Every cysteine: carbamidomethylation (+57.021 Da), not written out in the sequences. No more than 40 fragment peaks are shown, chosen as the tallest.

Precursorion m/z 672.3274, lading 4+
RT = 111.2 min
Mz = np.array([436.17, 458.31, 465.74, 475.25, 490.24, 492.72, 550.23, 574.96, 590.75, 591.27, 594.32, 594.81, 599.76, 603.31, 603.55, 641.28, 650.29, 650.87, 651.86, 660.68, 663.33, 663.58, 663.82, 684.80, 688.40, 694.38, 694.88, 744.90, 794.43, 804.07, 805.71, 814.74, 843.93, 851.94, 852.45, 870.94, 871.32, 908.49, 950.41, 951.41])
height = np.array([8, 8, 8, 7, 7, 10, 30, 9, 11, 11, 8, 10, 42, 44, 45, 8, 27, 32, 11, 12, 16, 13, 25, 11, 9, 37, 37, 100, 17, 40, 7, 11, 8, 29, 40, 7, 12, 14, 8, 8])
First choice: NMGHSNTEIDVTSLRTPELTWER 90%
PTMs: none
Formula: C113H180N34O40S
Monoisotopic mass: 2685.2817 Da
Backbone bonds with an ion: 8 of 22
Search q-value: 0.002
Source protein: S-adenosylhomocysteine hydrolase-like protein 1 (Ahcyl1, Q80SW1)
Position in protein: 396-418
Peptide ends: one end was not made by the enzyme
Order taken from the database: N1-E8, S13-L14, R15-T16, P17-T20, W21-R23
Peak annotations: [(436.17, "b8++"), (465.74, "y7++"), (490.24, "y3"), (492.72, "b9++"), (550.23, "b10++"), (590.75, "b11-H2O++"), (594.32, "y9++"), (594.81, "y9++ isotope"), (599.76, "b11++"), (641.28, "b12-H2O++"), (650.29, "b12++"), (684.80, "b13-H2O++"), (694.38, "y11++"), (694.88, "y11++ isotope"), (744.90, "y12++"), (794.43, "y13++"), (851.94, "y14++"), (852.45, "y14++ isotope"), (871.32, "b8"), (908.49, "y15++")]

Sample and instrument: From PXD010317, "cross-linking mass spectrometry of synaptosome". Material from Mus musculus was analysed. Protein digestion was performed with trypsin. Which instrument and fragmentation? LTQ Orbitrap Elite and CID.